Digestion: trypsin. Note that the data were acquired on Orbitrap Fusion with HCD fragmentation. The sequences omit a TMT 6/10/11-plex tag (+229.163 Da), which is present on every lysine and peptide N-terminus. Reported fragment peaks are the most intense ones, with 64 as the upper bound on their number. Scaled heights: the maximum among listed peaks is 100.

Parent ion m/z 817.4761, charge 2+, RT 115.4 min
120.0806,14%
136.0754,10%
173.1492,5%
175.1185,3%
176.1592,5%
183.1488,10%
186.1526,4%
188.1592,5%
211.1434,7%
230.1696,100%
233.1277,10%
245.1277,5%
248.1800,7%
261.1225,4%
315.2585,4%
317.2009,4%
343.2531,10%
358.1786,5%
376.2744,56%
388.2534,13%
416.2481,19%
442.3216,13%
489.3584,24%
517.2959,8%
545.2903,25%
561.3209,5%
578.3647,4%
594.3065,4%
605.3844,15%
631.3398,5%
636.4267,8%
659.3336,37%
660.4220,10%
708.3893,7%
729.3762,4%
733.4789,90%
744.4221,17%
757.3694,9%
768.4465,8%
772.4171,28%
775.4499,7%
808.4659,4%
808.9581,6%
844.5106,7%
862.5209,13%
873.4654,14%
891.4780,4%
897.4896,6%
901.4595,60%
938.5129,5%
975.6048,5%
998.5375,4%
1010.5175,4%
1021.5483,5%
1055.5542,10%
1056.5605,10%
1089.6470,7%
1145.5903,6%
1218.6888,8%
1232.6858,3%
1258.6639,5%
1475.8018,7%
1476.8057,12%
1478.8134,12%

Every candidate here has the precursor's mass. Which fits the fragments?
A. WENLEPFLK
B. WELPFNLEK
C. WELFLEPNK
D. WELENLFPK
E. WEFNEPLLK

It is A, WENLEPFLK. A count of matched b and y ions gives 14 for A, 6 for B, 6 for C, 8 for D and 8 for E.

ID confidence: 90%
Peaks accounted for:
imm. F: 120.0806
whole tag: 230.1696
int(PF): 245.1277
y(1): 376.2744
a(1): 388.2534
b(1): 416.2481
y(2): 489.3584
a(2): 517.2959
b(2): 545.2903
a(3): 631.3398
y(3): 636.4267
b(3): 659.3336
y(4): 733.4789
a(4): 744.4221
b(4): 772.4171
prec-H2O^2+: 808.4659
prec-NH3^2+: 808.9581
y(5)-H2O: 844.5106
y(5): 862.5209
a(5): 873.4654
b(5): 901.4595
y(6): 975.6048
y(7): 1089.6470
y(8): 1218.6888
b(8): 1258.6639